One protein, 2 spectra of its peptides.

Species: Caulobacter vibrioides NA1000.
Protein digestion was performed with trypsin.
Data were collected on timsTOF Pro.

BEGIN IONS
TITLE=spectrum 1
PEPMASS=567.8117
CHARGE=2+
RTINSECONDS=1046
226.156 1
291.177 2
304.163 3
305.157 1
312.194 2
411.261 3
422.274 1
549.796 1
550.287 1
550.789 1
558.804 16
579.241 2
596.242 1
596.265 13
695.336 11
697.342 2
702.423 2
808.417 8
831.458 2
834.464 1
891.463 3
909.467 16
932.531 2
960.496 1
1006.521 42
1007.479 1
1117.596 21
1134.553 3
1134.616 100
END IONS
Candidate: KPTLVYEER [secure, 99%]
Identified fragments: 226.16 -> b2+, 304.16 -> y2+, 312.19 -> PTL internal, 411.26 -> PTLV internal, 422.27 -> b4-H2O+, 558.80 -> p-H2O++, 579.24 -> y4-NH3+, 596.27 -> y4+, 695.34 -> y5+, 702.42 -> b6+, 808.42 -> y6+, 831.46 -> b7+, 891.46 -> y7-H2O+, 909.47 -> y7+, 960.50 -> b8+, 1006.52 -> y8+, 1134.62 -> p+

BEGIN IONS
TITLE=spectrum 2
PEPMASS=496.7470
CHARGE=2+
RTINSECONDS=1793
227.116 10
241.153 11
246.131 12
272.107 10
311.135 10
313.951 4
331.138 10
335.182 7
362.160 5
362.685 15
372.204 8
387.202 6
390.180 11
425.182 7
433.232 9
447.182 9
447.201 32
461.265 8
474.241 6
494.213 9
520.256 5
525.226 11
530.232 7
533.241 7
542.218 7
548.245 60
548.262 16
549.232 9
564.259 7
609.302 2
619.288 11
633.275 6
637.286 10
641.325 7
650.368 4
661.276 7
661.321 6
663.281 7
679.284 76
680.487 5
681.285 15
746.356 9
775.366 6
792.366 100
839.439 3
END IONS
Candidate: SILMTGYAH [secure, 99%]
Identified fragments: 227.12 -> y2+, 331.14 -> y6-H2O++, 390.18 -> y3+, 447.20 -> y4+, 530.23 -> y5-H2O+, 548.25 -> y5+, 661.28 -> y6-H2O+, 679.28 -> y6+, 792.37 -> y7+

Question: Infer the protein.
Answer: Outer membrane protein assembly factor BamD (bamD, Q9A6U9).

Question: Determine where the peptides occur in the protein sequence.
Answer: KPTLVYEER (31-39), SILMTGYAH (80-88).

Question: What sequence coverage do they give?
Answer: 6% (18 of 305 residues).